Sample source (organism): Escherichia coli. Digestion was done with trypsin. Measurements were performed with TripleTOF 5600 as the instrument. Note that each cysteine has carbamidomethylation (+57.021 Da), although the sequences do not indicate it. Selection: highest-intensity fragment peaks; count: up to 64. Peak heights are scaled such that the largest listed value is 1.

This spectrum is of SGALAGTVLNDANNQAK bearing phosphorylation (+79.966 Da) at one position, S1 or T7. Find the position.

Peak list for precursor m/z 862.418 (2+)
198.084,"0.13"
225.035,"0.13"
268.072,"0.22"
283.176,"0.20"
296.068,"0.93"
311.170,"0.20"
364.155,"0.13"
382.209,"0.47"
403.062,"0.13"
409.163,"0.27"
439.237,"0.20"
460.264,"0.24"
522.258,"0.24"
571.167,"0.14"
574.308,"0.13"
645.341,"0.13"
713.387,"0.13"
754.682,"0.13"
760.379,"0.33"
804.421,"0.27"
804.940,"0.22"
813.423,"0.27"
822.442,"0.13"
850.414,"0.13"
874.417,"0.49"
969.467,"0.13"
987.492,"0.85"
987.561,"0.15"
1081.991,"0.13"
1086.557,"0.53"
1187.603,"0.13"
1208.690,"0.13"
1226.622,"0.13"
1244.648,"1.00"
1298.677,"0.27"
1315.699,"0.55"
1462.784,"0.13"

The modification must be on S1, not on T7, to fit b3 at 296.068, y12 at 1244.648 and y13 at 1315.699. The modified residue is S1: S(+79.97)GALAGTVLNDANNQAK.

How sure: 99%
Ion assignments:
- 198.084: b3-H3PO4
- 268.072: a3
- 296.068: b3
- 311.170: b4-H3PO4
- 382.209: b5-H3PO4
- 439.237: b6-H3PO4
- 460.264: y4
- 574.308: y5
- 645.341: y6
- 760.379: y7
- 813.423: p-H3PO4++
- 850.414: b9
- 874.417: y8
- 969.467: y9-H2O
- 987.492: y9
- 1086.557: y10
- 1187.603: y11
- 1226.622: y12-H2O
- 1244.648: y12
- 1315.699: y13